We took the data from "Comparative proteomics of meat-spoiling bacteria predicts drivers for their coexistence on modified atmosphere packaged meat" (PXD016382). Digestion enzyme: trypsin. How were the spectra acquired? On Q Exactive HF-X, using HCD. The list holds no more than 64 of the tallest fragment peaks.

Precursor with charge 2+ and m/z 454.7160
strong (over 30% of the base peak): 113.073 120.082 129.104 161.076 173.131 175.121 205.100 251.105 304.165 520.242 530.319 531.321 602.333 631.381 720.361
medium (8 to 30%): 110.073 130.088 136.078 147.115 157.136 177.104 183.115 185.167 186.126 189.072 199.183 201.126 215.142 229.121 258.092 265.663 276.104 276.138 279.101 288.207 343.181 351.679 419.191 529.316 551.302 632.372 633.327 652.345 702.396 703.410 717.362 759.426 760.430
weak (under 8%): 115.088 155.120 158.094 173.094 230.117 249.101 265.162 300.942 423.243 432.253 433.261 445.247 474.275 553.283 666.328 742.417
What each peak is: 175.121: y1, 304.165: y2, 419.191: y3, 520.242: y4, 633.327: y5, 720.361: y6, 189.072: b2, 276.104: b3, 158.094: y1-NH3, 351.679: y6-H2O²⁺, 258.092: b3-H2O, 161.076: a2
First choice: GMSITDER, probability 0.99
Modifications: none; Molecular formula: C35H61N11O15S; Monoisotopic mass: 907.4069 Da; Error: +11.6 ppm; Explained intensity: 32%; Bonds covered: 6 of 7; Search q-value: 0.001; Order not shown by the fragments: G1-M2